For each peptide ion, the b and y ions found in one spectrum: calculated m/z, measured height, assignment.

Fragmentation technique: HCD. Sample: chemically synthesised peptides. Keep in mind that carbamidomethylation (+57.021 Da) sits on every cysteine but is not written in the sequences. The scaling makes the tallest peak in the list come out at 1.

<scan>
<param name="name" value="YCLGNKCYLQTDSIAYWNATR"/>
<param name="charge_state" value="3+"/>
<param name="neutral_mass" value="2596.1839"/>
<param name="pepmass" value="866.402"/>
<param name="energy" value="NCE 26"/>
<mz_values>175.119 276.167 324.101 347.204 405.698 437.185 461.247 530.223 586.765 608.250 647.326 650.794 701.318 736.345 758.832 802.348 810.389 881.426 894.408 896.375 994.510 1052.500 1059.439 1081.010 1081.542 1137.552 1161.520 1172.523 1196.569 1297.617 1300.581 1401.629 1425.676 1516.656 1603.688 1861.854</mz_values>
<intensity_values>0.060 0.050 0.310 0.050 0.010 0.100 0.180 0.030 0.030 0.030 0.390 0.050 0.030 0.110 0.070 0.100 0.590 1.000 0.020 0.050 0.150 0.010 0.120 0.060 0.270 0.110 0.010 0.170 0.190 0.250 0.080 0.010 0.080 0.010 0.010 0.010</intensity_values>
<assignment>"y1" "y2" "b2" "y3" "y6²⁺" "b3" "y4" "b8²⁺" "b9²⁺" "b5" "y5" "b10²⁺" "b11²⁺" "b6" "b12²⁺" "b13²⁺" "y6" "y7" "b15²⁺" "b7" "y8" "y17²⁺" "b8" "y18²⁺" "y9" "y19²⁺" "b19²⁺" "b9" "y10" "y11" "b10" "b11" "y12" "b12" "b13" "y15"</assignment>
</scan>

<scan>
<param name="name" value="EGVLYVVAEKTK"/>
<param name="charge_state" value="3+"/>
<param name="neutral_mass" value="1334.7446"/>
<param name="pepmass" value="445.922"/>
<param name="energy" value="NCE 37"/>
<mz_values>147.113 187.071 248.160 286.140 288.671 338.205 376.255 399.224 469.271 505.298 562.287 576.335 675.404 774.472 937.535</mz_values>
<intensity_values>0.100 0.120 0.250 0.160 0.040 0.060 0.270 0.100 0.050 0.240 0.040 0.970 1.000 0.370 0.100</intensity_values>
<assignment>"y1" "b2" "y2" "b3" "y5²⁺" "y6²⁺" "y3" "b4" "y8²⁺" "y4" "b5" "y5" "y6" "y7" "y8"</assignment>
</scan>

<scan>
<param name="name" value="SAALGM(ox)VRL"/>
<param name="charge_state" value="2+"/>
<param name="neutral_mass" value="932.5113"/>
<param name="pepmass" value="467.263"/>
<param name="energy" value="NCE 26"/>
<mz_values>159.076 230.114 288.203 296.168 343.198 352.710 387.271 388.228 423.747 534.307 591.328 704.412 775.449</mz_values>
<intensity_values>0.430 0.580 0.040 0.020 0.070 0.130 0.040 0.200 0.020 0.060 1.000 0.380 0.380</intensity_values>
<assignment>"b2" "b3" "y2" "y5²⁺" "b4" "y6²⁺" "y3" "y7²⁺" "y8²⁺" "y4" "y5" "y6" "y7"</assignment>
</scan>

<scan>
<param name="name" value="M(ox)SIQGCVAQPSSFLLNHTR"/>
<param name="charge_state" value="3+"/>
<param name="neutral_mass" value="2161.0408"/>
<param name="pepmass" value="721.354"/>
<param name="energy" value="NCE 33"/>
<mz_values>175.119 207.116 235.075 276.167 348.159 413.226 476.217 494.272 527.268 533.239 586.315 640.353 650.344 685.862 693.269 753.437 792.338 843.923 863.375 900.505 907.952 987.537 991.434 1074.569 1171.622 1299.680 1370.718</mz_values>
<intensity_values>0.080 0.010 0.240 0.060 0.280 0.080 0.060 0.020 0.160 0.020 0.230 0.210 0.010 0.020 0.080 0.140 0.060 0.050 0.020 0.130 0.020 0.150 0.020 0.140 1.000 0.080 0.070</intensity_values>
<assignment>"y1" "y3²⁺" "b2" "y2" "b3" "y3" "b4" "y8²⁺" "y4" "b5" "y10²⁺" "y5" "y11²⁺" "y12²⁺" "b6" "y6" "b7" "y15²⁺" "b8" "y7" "y16²⁺" "y8" "b9" "y9" "y10" "y11" "y12"</assignment>
</scan>

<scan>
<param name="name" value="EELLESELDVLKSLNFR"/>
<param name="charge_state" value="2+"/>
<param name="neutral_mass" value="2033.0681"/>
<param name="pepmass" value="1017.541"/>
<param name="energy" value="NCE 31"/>
<mz_values>175.119 259.092 322.187 372.177 436.230 485.261 488.801 546.314 549.314 602.856 614.303 636.346 667.377 701.335 710.893 764.441 775.415 830.378 831.957 877.525 888.499 943.462 953.020 976.594 1058.489 1091.621 1157.557 1204.705 1333.747 1420.779 1485.768 1549.822 1662.906</mz_values>
<intensity_values>0.120 1.000 0.130 0.920 0.160 0.200 0.020 0.010 0.150 0.060 0.140 0.680 0.030 0.070 0.190 0.540 0.180 0.080 0.200 0.520 0.190 0.030 0.030 0.500 0.070 0.550 0.040 0.460 0.230 0.660 0.010 0.480 0.140</intensity_values>
<assignment>"y1" "b2" "y2" "b3" "y3" "b4" "y8²⁺" "y9²⁺" "y4" "y10²⁺" "b5" "y5" "y11²⁺" "b6" "y12²⁺" "y6" "y13²⁺" "b7" "y14²⁺" "y7" "y15²⁺" "b8" "y16²⁺" "y8" "b9" "y9" "b10" "y10" "y11" "y12" "b13" "y13" "y14"</assignment>
</scan>

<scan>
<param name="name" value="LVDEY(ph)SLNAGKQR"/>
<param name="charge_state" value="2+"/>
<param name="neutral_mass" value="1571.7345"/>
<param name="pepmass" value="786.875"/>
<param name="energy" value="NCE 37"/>
<mz_values>175.119 213.160 303.178 328.187 337.191 393.733 431.272 437.249 457.229 488.294 558.763 559.331 623.285 673.374 680.798 700.259 730.332 786.458 873.490 1116.520 1245.562 1360.589 1459.658</mz_values>
<intensity_values>0.360 0.270 0.280 0.280 0.020 0.020 0.110 0.040 0.060 0.590 0.100 0.660 0.070 0.930 0.250 0.010 0.050 0.420 1.000 0.360 0.170 0.440 0.030</intensity_values>
<assignment>"y1" "b2" "y2" "b3" "y6²⁺" "y7²⁺" "y3" "y8²⁺" "b4" "y4" "y9²⁺" "y5" "y10²⁺" "y6" "y11²⁺" "b5" "y12²⁺" "y7" "y8" "y9" "y10" "y11" "y12"</assignment>
</scan>

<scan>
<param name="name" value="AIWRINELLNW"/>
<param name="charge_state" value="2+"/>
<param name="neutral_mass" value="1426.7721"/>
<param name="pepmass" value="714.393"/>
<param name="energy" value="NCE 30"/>
<mz_values>185.128 205.097 319.140 432.224 442.243 498.785 527.309 754.436 883.478 996.562 1109.647 1223.690</mz_values>
<intensity_values>0.110 0.300 0.680 0.070 0.150 0.050 0.130 0.160 0.620 0.850 1.000 0.530</intensity_values>
<assignment>"b2" "y1" "y2" "y3" "b7²⁺" "b8²⁺" "b4" "b6" "b7" "b8" "b9" "b10"</assignment>
</scan>

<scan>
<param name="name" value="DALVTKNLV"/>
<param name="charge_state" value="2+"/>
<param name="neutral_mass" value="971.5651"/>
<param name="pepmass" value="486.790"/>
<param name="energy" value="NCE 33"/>
<mz_values>118.086 187.071 231.170 300.155 345.213 399.224 428.250 429.276 473.308 500.271 574.356 628.366 673.424 742.409 786.508 855.493</mz_values>
<intensity_values>0.220 1.000 0.060 0.700 0.090 0.120 0.010 0.090 0.280 0.070 0.740 0.030 0.340 0.240 0.070 0.050</intensity_values>
<assignment>"y1" "b2" "y2" "b3" "y3" "b4" "b8²⁺" "y8²⁺" "y4" "b5" "y5" "b6" "y6" "b7" "y7" "b8"</assignment>
</scan>

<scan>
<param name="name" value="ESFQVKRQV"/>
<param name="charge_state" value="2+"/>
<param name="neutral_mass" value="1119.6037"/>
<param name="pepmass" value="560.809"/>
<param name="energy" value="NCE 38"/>
<mz_values>217.082 402.246 452.772 530.341 629.409 757.468 904.536</mz_values>
<intensity_values>0.270 0.390 0.250 1.000 0.950 0.760 0.280</intensity_values>
<assignment>"b2" "y3" "y7²⁺" "y4" "y5" "y6" "y7"</assignment>
</scan>

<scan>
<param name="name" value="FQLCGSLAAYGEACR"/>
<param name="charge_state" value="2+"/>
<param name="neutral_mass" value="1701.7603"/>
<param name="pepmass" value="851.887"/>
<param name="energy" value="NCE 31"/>
<mz_values>175.119 276.134 389.218 406.187 592.251 755.314 826.351 897.388 1010.472 1097.504 1154.526 1314.557 1427.641</mz_values>
<intensity_values>0.130 1.000 0.200 0.150 0.320 0.380 0.520 0.660 0.320 0.210 0.610 0.720 0.540</intensity_values>
<assignment>"y1" "b2" "b3" "y3" "y5" "y6" "y7" "y8" "y9" "y10" "y11" "y12" "y13"</assignment>
</scan>